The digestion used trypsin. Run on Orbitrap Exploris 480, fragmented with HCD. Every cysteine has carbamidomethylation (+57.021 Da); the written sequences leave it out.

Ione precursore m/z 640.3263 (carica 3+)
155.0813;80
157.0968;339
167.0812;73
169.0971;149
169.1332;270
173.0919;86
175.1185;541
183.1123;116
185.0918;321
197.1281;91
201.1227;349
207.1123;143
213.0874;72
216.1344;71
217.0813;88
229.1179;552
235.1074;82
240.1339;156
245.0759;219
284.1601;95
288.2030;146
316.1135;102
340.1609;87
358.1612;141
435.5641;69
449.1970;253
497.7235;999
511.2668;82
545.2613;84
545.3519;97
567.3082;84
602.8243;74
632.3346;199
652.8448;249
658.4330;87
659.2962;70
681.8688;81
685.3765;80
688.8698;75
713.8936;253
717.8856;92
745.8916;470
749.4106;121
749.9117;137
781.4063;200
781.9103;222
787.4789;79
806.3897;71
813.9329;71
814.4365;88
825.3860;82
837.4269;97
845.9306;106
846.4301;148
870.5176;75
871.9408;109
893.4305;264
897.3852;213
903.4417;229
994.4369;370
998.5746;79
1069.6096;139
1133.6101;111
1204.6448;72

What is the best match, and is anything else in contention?
LDEAGGATAAQM[+15.9949]ELNKKR, probability 99%

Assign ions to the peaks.
175.1185 y1
201.1227 a2
229.1179 b2
316.1135 int. DEA
358.1612 b3
545.3519 y4
567.3082 y9++
602.8243 y10++
658.4330 y5
688.8698 y12++
713.8936 y14-CH4SO++
745.8916 y14++
749.4106 y15-CH4SO++
749.9117 y15-CH4SO++ isotope
781.4063 y15++
781.9103 y15++ isotope
787.4789 y6
813.9329 y16-CH4SO++
814.4365 y16-CH4SO++ isotope
845.9306 y16++
846.4301 y16++ isotope
870.5176 y7-CH4SO
903.4417 y17++
998.5746 y8-CH4SO
1069.6096 y9-CH4SO
1133.6101 y9
1204.6448 y10